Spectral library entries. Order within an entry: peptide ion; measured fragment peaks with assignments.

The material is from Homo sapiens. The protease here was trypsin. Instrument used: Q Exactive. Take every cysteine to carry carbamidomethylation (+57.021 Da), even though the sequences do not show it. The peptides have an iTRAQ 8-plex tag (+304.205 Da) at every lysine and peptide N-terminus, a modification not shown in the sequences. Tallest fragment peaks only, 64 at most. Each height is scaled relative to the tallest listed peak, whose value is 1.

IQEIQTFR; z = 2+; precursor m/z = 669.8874
101.071;0.122[imm(Q)]  102.055;0.082[imm(E)]  110.072;0.174  112.087;0.076[imm(R-17)]
136.076;0.334  139.087;0.151  141.094;0.277  141.103;0.119
143.100;0.384  145.100;0.349  145.110;0.244  147.109;0.321
149.117;0.147  157.098;0.089  158.093;0.125[y1-17]  159.104;0.161
160.088;0.127  161.111;0.160  162.095;0.131  163.098;0.183
163.112;0.194  175.119;0.500[y1]  183.149;0.109  201.183;1.000
203.184;0.455  205.191;0.242  219.193;0.468  221.194;0.200
223.201;0.123  242.150;0.088  304.226;0.142  305.164;0.088[y2-17]
305.213;0.315[cleaved tag]  371.193;0.113  376.246;0.219  390.299;0.121[a1]
394.707;0.127  404.278;0.159  418.293;0.486[b1]  420.236;0.099
451.315;0.521  508.337;0.137  519.270;0.096  531.377;0.124
535.799;0.083  546.355;0.098[b2]  548.370;0.096  551.294;0.098[y4]
583.303;0.078  619.409;0.087  664.379;0.163[y5]  675.394;0.169[b3]
684.348;0.106  793.420;0.107[y6]  797.433;0.098  904.457;0.096[y7-17]
921.477;0.230[y7]  1034.557;0.451  1035.596;0.262  1036.583;0.259
1070.585;0.080  1192.680;0.115  1194.674;0.122  1196.660;0.093
Assignment confidence: very high

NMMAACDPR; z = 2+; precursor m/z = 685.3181
112.087;0.036[imm(R-17)]  139.087;0.029  140.081;0.038  141.093;0.056
141.103;0.022  143.100;0.076  145.100;0.062  145.110;0.041
147.109;0.060  149.116;0.027  157.097;0.022  157.108;0.023[y1-18]
158.081;0.090  158.093;0.046[y1-17]  159.104;0.053  160.088;0.201
161.110;0.037  162.095;0.182  163.111;0.036  170.101;0.021
170.118;0.107  171.076;0.021  172.116;0.032  175.119;0.357[y1]
176.115;0.025  195.113;0.025  201.183;0.201  203.183;0.105
205.191;0.051  213.124;0.019  219.194;0.081  221.195;0.056
223.201;0.026  227.176;0.038  241.146;0.186  254.152;0.040
255.145;0.093[y2-17]  259.093;0.049  272.172;1.000[y2]  284.185;0.047
305.209;0.056[cleaved tag]  362.232;0.032  419.253;0.146[b1]  433.269;0.012
434.252;0.056  451.319;0.055  452.278;0.030  485.288;0.023
513.341;0.038  522.296;0.033[a2]  549.282;0.087  550.292;0.098[b2]
562.353;0.018  584.430;0.055  653.345;0.028  678.324;0.067
681.333;0.064[b3]  752.368;0.058[b4]  791.406;0.022  898.469;0.011
919.469;0.018  942.987;0.019  1065.583;0.055  1098.459;0.045[b7]
Assignment confidence: very high

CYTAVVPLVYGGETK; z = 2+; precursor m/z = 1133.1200
110.071;0.116  129.102;0.043  136.076;0.128[imm(Y)]  138.055;0.202
139.087;0.108  141.093;0.164  141.102;0.110  143.100;0.275
143.109;0.129  145.100;0.319  145.110;0.128  147.109;0.354
149.116;0.046  157.096;0.041  159.104;0.102  160.088;0.122
162.094;0.117  163.098;0.224  163.111;0.112  165.117;0.059
168.066;0.045  183.149;0.059  201.183;1.000  203.183;0.357
204.087;0.057  205.190;0.136  211.145;0.114  219.194;0.413
221.194;0.116  223.201;0.060  305.209;0.306[cleaved tag]  310.213;0.047[int VPL]
374.231;0.245  418.292;0.280  420.236;0.179  433.269;0.046
437.244;0.050[a1]  451.315;0.484[y1]  465.241;0.231[b1]  519.304;0.050
531.380;0.170  538.346;0.064  552.365;0.114[y2]  600.307;0.052[a2]
620.346;0.051  628.302;0.114[b2]  644.461;0.065  701.364;0.043[a3]
704.384;0.051  711.338;0.135[b3-18]  729.347;0.188[b3]  772.390;0.055[a4]
781.503;0.063  782.002;0.113  782.386;0.097[b4-18]  795.449;0.105[y5]
800.389;0.490[b4]  871.456;0.048  899.457;0.498[b5]  918.547;0.048
945.520;0.055  958.513;0.060[y6]  998.531;0.325[b6]  1267.700;0.161[y9]
Assignment confidence: very high